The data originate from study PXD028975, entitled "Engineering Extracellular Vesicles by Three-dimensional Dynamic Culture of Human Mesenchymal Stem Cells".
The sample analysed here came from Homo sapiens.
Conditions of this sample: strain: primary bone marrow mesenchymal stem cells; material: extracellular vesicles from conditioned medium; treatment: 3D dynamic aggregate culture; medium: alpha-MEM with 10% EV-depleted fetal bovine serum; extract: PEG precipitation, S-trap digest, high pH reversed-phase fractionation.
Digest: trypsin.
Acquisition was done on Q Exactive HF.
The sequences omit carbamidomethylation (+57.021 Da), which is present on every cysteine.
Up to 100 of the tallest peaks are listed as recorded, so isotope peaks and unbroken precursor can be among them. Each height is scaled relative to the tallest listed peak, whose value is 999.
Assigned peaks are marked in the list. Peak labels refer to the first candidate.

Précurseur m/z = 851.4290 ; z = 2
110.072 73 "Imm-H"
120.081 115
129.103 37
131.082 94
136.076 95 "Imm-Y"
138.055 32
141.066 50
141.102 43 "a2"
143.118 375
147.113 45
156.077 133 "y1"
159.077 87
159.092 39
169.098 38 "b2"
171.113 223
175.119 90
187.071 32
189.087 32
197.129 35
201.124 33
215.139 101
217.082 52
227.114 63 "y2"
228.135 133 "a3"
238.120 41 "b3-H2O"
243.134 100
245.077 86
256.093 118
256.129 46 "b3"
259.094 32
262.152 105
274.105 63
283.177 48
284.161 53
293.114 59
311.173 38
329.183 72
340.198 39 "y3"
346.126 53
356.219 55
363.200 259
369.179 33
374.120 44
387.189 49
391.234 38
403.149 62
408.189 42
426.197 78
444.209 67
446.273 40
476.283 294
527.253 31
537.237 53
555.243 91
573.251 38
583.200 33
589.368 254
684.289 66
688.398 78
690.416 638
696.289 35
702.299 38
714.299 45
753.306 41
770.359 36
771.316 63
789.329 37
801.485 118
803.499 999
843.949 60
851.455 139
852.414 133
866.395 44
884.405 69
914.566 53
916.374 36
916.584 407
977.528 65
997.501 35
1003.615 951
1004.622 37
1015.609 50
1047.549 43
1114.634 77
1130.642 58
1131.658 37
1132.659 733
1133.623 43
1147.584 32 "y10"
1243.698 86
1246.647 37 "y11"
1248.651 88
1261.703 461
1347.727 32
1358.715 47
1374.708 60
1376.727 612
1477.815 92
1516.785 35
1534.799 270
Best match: APSAEVEMTAYVILAH
Confidence: 30%
Other candidates: another sequence or form, probability 70%
Precursor neutral mass: 1700.843 Da